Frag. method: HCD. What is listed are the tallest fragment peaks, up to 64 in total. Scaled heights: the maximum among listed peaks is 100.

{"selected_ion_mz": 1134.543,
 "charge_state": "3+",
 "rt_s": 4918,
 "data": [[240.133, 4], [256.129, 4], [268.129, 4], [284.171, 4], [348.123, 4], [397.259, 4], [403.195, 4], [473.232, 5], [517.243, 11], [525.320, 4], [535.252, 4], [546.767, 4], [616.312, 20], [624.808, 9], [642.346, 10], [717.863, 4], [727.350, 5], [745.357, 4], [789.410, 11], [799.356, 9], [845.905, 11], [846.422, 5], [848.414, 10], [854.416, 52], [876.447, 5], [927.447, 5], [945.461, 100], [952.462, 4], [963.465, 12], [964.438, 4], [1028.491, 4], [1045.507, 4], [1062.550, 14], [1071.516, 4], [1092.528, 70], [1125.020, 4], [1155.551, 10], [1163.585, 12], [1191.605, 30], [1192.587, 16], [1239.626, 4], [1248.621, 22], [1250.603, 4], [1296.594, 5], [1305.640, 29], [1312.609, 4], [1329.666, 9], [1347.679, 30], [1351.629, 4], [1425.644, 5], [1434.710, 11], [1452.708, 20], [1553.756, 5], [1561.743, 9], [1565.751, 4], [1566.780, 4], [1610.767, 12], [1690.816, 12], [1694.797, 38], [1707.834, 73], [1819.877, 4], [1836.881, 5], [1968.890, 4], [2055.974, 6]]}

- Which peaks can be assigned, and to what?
  284.171 y2
397.259 y3
525.320 y4
848.414 y6
945.461 y7
473.232 y7²⁺
1092.528 y8
546.767 y8²⁺
1305.640 y10
1452.708 y11
1553.756 y12
1610.767 y13
1707.834 y14
854.416 y14²⁺
1836.881 y15
642.346 b6
789.410 b7
876.447 b8
1062.550 b10
1248.621 b12
624.808 b12²⁺
1347.679 b13
1434.710 b14
717.863 b14²⁺
1565.751 b15
1694.797 b16
1155.551 b22²⁺
1690.816 y14-NH3
845.905 y14-NH3²⁺
1045.507 b10-NH3
1329.666 b13-H2O
256.129 PGT internal
348.123 SME internal
403.195 PGTF internal
517.243 PGTFN internal
616.312 PGTFNV internal
799.356 PC[Carbamidomethyl]YQLH internal

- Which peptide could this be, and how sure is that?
  GLVEKDFSSVEGVSMEPGTFNVFPC[Carbamidomethyl]YQLHK
Posterior probability: 99%

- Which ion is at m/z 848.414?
  That peak, m/z 848.414, is y6: the last 6 residues (CYQLHK), charge 1+.

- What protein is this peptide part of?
  Collagen alpha-1(XIV) chain (COL14A1, Q05707), residues 1237 to 1266.

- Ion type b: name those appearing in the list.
  b6, b7, b8, b10, b12, b13, b14, b15, b16 and b22.